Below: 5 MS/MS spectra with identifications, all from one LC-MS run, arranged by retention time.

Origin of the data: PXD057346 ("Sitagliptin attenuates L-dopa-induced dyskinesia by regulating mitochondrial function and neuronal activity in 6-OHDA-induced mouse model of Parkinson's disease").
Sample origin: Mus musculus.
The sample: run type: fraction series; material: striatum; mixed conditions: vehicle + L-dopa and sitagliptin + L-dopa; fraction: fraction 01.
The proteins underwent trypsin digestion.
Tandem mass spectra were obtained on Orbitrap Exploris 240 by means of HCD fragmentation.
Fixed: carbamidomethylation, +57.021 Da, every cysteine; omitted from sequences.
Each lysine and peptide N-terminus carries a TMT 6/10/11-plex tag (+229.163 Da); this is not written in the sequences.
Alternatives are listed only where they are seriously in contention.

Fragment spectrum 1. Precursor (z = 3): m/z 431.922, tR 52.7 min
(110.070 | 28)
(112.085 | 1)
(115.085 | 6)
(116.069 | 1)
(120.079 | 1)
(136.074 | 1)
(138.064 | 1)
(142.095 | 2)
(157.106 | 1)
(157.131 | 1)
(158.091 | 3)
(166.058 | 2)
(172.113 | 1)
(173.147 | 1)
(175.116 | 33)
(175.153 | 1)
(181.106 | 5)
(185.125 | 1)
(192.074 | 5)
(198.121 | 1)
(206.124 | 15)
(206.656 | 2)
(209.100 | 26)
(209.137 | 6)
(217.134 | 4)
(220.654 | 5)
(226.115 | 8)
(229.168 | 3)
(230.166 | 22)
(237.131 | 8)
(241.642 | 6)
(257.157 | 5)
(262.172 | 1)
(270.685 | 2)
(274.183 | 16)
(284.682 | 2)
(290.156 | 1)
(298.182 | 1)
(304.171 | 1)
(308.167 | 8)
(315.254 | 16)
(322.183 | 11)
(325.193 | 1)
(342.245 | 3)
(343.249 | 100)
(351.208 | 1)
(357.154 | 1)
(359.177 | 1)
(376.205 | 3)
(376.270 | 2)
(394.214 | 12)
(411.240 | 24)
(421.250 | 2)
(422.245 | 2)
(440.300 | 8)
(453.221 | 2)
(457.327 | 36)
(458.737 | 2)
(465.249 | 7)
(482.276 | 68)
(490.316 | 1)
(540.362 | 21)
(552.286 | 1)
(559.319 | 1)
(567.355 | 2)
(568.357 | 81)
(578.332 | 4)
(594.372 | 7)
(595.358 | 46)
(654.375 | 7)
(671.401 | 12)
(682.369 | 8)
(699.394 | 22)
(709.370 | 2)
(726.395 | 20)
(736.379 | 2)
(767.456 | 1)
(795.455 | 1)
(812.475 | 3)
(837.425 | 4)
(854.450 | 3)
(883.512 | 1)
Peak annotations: 110.070 Imm-H, 112.085 Imm-R-NH3, 157.106 y1-H2O, 157.131 internal-LA-CO, 158.091 y1-NH3, 175.116 y1, 181.106 internal-AH-CO, 185.125 internal-LA, 198.121 internal-PQ-CO, 206.124 y3^2, 209.100 internal-AH, 209.137 internal-HV-CO, 226.115 internal-PQ, 230.166 whole tag, 237.131 internal-HV, 241.642 y4^2, 257.157 y2-NH3, 274.183 y2, 298.182 y5^2, 308.167 internal-AHV, 315.254 a1, 322.183 internal-LAH, 343.249 b1, 357.154 internal-PQM, 394.214 y3-NH3, 411.240 y3, 421.250 internal-LAHV, 440.300 b2, 453.221 internal-MLAH, 465.249 y4-NH3, 482.276 y4, 540.362 a3, 568.357 b3, 578.332 y5-NH3, 595.358 y5, 671.401 a4, 682.369 b4-NH3, 699.394 b4, 709.370 y6-NH3, 726.395 y6, 795.455 b5-NH3, 812.475 b5, 837.425 y7-NH3, 854.450 y7, 883.512 b6
Top candidate: LPQMLAHVR
Confidence: confident, 99%
Elemental formula: C55[13C]4H101N16[15N]O13S
Matched intensity: 85%
Backbone bonds with an ion: 8 of 8
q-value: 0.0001

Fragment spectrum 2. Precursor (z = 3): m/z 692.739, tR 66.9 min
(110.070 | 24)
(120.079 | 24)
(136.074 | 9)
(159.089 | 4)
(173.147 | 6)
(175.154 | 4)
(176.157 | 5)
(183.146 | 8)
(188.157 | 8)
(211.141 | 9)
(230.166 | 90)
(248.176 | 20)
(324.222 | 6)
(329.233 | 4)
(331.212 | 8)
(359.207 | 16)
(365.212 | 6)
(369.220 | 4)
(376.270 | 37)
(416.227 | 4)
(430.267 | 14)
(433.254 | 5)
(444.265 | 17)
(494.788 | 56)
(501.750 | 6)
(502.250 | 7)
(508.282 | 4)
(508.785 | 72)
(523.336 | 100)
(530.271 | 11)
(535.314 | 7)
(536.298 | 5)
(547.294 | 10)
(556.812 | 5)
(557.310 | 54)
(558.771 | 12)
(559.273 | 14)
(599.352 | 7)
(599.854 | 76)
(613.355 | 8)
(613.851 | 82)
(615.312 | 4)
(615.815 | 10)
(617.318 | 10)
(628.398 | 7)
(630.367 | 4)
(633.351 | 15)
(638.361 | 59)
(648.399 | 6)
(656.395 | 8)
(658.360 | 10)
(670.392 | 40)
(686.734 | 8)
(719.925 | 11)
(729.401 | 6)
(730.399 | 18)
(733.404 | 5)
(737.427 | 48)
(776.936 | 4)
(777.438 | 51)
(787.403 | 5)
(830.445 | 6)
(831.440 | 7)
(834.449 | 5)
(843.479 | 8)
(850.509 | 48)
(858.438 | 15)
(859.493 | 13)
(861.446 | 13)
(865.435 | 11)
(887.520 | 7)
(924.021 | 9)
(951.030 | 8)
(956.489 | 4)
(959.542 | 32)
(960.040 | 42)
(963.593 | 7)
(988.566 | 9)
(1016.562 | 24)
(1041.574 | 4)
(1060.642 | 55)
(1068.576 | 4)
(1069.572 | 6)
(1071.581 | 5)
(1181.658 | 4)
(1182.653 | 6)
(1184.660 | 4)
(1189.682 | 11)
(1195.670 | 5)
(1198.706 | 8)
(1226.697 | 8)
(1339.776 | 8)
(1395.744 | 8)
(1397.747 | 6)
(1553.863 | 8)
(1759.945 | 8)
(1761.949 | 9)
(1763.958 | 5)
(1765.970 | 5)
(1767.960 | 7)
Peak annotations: 120.079 Imm-F, 183.146 internal-PI-CO, 211.141 internal-PI, 230.166 whole tag, 324.222 internal-PIL, 331.212 a1, 359.207 b1, 369.220 y4^2, 376.270 y1, 416.227 b2, 444.265 b4^2, 508.785 b5^2, 523.336 y2, 530.271 b3, 557.310 b6^2, 613.851 b7^2, 638.361 y3, 658.360 internal-GNKE, 670.392 b8^2, 686.734 precursor-H2O^3, 719.925 b9^2, 737.427 y4, 777.438 b10^2, 850.509 y5, 887.520 b4, 963.593 y6, 988.566 a5, 1016.562 b5, 1060.642 y7, 1189.682 y8, 1198.706 a7, 1226.697 b7, 1339.776 b8, 1553.863 b10
Top candidate: EGNKEPILVDFK
Confidence: confident, 99%
Elemental formula: C87[13C]12H161N18[15N]3O26
Matched intensity: 58%
Backbone bonds with an ion: 11 of 11
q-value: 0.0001
Likely also present: VCQLLVNEQEPCK/3 at m/z 692.36, with 536.298 y2, 617.318 b3, 633.351 y3, 730.399 b4, 843.479 b5

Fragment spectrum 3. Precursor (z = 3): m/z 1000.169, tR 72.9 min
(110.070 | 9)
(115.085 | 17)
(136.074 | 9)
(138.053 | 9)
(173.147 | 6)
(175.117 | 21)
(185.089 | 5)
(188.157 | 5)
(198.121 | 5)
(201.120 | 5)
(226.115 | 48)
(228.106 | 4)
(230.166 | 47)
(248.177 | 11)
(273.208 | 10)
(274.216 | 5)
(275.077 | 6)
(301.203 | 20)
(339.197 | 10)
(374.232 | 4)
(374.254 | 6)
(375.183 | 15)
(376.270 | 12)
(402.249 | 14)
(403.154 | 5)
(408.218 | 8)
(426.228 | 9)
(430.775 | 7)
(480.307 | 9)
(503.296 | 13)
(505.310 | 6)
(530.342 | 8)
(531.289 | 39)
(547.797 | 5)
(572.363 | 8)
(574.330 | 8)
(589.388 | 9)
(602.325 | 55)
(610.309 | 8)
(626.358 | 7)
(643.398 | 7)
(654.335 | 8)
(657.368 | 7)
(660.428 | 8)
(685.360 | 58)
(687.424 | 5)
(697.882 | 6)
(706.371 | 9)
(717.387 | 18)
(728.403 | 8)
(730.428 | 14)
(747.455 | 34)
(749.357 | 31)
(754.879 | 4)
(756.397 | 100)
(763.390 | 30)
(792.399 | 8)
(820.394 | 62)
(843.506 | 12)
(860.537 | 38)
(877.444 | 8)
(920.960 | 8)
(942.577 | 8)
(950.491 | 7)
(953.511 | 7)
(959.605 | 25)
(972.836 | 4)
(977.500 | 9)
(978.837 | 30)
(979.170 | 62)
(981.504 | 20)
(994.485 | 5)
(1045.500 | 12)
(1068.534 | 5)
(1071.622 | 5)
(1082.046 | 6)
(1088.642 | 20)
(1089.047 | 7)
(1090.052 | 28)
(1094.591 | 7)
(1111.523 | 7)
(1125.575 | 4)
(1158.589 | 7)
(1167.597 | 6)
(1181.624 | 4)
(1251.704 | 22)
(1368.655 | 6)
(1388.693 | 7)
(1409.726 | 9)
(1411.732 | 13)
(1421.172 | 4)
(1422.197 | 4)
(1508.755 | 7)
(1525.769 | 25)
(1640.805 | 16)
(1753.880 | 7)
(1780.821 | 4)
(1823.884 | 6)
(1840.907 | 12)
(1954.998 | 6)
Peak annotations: 136.074 Imm-Y, 175.117 y1, 198.121 internal-PQ-CO, 201.120 internal-LS, 226.115 internal-PQ, 230.166 whole tag, 273.208 a1, 275.077 internal-NC, 301.203 b1, 339.197 internal-PQL, 374.232 y5^2, 374.254 a2, 402.249 b2, 426.228 internal-PQLS, 430.775 y6^2, 480.307 y7^2, 503.296 a3, 531.289 b3, 572.363 y3-NH3, 574.330 a4, 589.388 y3, 602.325 b4, 626.358 y9^2, 643.398 y4-NH3, 654.335 internal-PQLSLD, 660.428 y4, 685.360 b5-CH4SO, 706.371 y10^2, 730.428 y5-NH3, 747.455 y5, 749.357 b5, 754.879 y11-NH3^2, 756.397 b6-CH4SO, 763.390 y11^2, 792.399 a6, 820.394 b6, 843.506 y6-NH3, 860.537 y6, 877.444 y13^2, 920.960 y14^2, 942.577 y7-NH3, 959.605 y7, 977.500 y15^2, 978.837 precursor-CH4SO^3, 979.170 precursor-CH4SO^3 isotope, 981.504 b8-CH4SO, 994.485 precursor-NH3^3, 1045.500 b8, 1071.622 y8-NH3, 1088.642 y8, 1090.052 y17^2, 1094.591 b9-CH4SO, 1125.575 y18^2, 1158.589 b9, 1181.624 b10-CH4SO, 1251.704 y9, 1409.726 b12-CH4SO, 1411.732 y10, 1508.755 y11-NH3, 1525.769 y11, 1640.805 y12, 1753.880 y13, 1823.884 y14-NH3, 1840.907 y14
Top candidate: ATEAM(+15.99)APQLSLDNCYEVLSAGKR
Confidence: confident, 99%
Elemental formula: C122[13C]8H214N32[15N]2O42S2
Matched intensity: 82%
Backbone bonds with an ion: 20 of 22
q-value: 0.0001

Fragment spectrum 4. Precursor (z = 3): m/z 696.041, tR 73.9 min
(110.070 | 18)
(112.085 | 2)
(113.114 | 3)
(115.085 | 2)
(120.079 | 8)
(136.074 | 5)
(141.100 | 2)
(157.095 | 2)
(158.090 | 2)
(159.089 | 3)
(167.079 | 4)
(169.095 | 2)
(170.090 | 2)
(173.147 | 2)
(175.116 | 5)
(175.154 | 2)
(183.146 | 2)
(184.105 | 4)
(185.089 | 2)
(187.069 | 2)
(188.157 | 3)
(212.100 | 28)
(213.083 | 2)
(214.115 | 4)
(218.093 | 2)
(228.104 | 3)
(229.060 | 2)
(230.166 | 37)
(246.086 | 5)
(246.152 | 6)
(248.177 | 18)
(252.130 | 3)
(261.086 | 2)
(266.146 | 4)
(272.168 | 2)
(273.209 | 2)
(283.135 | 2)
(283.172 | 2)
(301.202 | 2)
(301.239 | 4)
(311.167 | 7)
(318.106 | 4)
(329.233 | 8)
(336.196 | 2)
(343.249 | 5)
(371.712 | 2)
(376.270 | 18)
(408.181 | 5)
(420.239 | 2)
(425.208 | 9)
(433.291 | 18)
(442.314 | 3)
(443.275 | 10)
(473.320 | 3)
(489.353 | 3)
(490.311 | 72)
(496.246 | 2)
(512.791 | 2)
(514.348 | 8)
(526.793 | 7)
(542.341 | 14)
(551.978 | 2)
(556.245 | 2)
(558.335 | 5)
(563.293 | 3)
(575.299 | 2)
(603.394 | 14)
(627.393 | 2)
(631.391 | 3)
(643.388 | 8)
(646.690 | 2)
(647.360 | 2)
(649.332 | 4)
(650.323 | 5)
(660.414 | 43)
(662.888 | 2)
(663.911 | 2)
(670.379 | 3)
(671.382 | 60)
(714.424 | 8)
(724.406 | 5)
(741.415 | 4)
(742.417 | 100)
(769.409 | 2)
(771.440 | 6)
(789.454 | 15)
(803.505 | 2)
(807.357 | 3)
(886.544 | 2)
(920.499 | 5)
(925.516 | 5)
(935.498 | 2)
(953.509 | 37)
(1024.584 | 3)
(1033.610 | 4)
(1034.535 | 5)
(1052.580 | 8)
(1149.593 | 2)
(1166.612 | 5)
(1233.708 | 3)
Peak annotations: 141.100 internal-AP-CO, 169.095 internal-AP, 184.105 internal-PN-CO, 187.069 internal-EG, 212.100 internal-PN, 214.115 internal-NV, 218.093 internal-NM-CO, 230.166 whole tag, 246.086 internal-NM, 261.086 internal-ME, 283.135 internal-APN, 301.239 a1, 311.167 internal-PNV, 318.106 internal-MEG, 329.233 b1, 376.270 y1, 425.208 internal-PNVN, 433.291 y2, 443.275 b2, 490.311 y3, 514.348 a3, 542.341 b3, 556.245 internal-PNVNM, 603.394 y4, 643.388 y5-NH3, 660.414 y5, 671.382 b4, 714.424 a5, 724.406 b5-H2O, 742.417 b5, 771.440 y6-H2O, 789.454 y6, 920.499 y7, 925.516 a7, 935.498 b7-H2O, 953.509 b7, 1024.584 a8, 1034.535 y8, 1052.580 b8, 1149.593 b9-NH3, 1166.612 b9
Top candidate: VNVEAPNVNMEGLGGK
Confidence: confident, 99%
Elemental formula: C84[13C]8H154N22[15N]2O28S
Matched intensity: 74%
Backbone bonds with an ion: 14 of 15
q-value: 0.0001

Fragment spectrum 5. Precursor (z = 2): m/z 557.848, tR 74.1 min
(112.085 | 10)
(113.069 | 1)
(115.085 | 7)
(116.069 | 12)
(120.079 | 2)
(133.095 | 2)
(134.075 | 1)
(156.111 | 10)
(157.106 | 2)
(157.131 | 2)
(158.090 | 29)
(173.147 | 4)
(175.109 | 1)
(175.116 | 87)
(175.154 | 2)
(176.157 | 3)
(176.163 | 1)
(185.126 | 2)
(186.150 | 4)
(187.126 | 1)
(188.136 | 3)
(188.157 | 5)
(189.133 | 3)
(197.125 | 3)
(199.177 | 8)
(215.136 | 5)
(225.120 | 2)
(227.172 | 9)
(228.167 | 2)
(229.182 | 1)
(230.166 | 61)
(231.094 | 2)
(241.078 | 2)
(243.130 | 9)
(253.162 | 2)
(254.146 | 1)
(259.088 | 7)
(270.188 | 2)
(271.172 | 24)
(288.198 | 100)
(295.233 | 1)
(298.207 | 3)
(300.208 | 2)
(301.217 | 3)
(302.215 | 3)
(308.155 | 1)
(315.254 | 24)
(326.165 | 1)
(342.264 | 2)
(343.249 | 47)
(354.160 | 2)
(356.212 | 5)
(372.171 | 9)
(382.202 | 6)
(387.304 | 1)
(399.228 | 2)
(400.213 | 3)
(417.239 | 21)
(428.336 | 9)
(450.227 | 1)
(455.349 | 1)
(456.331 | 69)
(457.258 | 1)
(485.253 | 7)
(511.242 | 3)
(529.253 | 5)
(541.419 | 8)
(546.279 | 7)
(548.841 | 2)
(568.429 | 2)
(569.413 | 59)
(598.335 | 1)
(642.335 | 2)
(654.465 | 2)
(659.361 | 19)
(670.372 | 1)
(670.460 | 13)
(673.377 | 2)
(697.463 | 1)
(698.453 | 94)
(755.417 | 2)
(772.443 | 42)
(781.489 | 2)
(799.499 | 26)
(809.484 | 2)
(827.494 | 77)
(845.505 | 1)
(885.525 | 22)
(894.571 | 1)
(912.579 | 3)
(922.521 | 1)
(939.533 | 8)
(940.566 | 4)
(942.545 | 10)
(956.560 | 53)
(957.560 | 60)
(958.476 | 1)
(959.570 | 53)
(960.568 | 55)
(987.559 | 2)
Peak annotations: 112.085 Imm-R-NH3, 157.106 y1-H2O, 158.090 y1-NH3, 175.116 y1, 199.177 internal-LI-CO, 215.136 internal-IE-CO, 225.120 internal-IE-H2O, 227.172 internal-LI, 230.166 whole tag, 231.094 internal-EE-CO, 241.078 internal-EE-H2O, 243.130 internal-IE, 259.088 internal-EE, 270.188 y2-H2O, 271.172 y2-NH3, 288.198 y2, 315.254 a1, 343.249 b1, 354.160 internal-IEE-H2O, 356.212 internal-LIE, 372.171 internal-IEE, 399.228 y3-H2O, 400.213 y3-NH3, 417.239 y3, 428.336 a2, 456.331 b2, 485.253 internal-LIEE, 529.253 y4-NH3, 541.419 a3, 546.279 y4, 548.841 precursor-H2O^2, 569.413 b3, 642.335 y5-NH3, 659.361 y5, 670.460 a4, 698.453 b4, 755.417 y6-NH3, 772.443 y6, 799.499 a5, 809.484 b5-H2O, 827.494 b5
Top candidate: LLIEELR
Confidence: probable, 90%
Other candidates: LILEELR (unlikely, 10%)
Elemental formula: C48[13C]4H92N11[15N]O14
Matched intensity: 70%
Backbone bonds with an ion: 6 of 6
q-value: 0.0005